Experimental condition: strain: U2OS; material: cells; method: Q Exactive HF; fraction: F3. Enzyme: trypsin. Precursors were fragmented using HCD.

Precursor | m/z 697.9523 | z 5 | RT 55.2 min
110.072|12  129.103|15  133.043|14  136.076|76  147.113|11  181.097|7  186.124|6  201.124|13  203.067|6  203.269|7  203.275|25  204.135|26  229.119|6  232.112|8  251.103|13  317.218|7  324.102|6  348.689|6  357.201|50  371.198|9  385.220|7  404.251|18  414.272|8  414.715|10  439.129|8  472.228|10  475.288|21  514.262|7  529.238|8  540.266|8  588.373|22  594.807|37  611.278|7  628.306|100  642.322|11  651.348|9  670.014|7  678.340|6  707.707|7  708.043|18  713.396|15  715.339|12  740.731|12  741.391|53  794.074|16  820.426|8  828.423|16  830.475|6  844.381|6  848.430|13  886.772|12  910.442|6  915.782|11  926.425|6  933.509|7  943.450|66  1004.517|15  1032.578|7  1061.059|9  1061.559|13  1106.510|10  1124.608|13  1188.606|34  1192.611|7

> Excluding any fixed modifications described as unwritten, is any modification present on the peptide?
Yes. Present: carbamidomethylation on C10 and oxidation on M22.

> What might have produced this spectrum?
1. VERENLSDYC(cam)VLGQRPMHLPNM(ox)NQLASLGK [0.99]

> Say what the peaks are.
147.113: y1+
204.135: y2+
317.218: y3+
404.251: y4+
475.288: y5+
588.373: y6+
830.475: y8+
1188.606: y11+
594.807: y11++
651.348: y12++
1004.517: y18++
670.014: y18+++
1061.059: y19++
707.707: y19+++
740.731: y20+++
794.074: y21+++
848.430: y22+++
886.772: y23+++
915.782: y24+++
229.119: b2+
385.220: b3+
514.262: b4+
628.306: b5+
741.391: b6+
371.198: b6++
828.423: b7+
414.715: b7++
943.450: b8+
472.228: b8++
1106.510: b9+
910.442: b15++
129.103: y1-H2O+
186.124: y2-H2O+
1124.608: y11-CH4SO+
611.278: b5-NH3+
926.425: b8-NH3+
201.124: a2+
713.396: a6+
203.067: internal SD
324.102: internal YC(cam)
439.129: internal DYC(cam)
529.238: internal EREN
110.072: Imm-H
133.043: Imm-C(cam)
136.076: Imm-Y
1061.559: y19++ M+1

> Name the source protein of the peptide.
DNA-binding protein SATB2 (SATB2, Q9UPW6), residues 237 to 266.

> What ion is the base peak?
The peak at m/z 628.306 is assigned to b5+, which represents the first 5 residues (VEREN), charge 1+.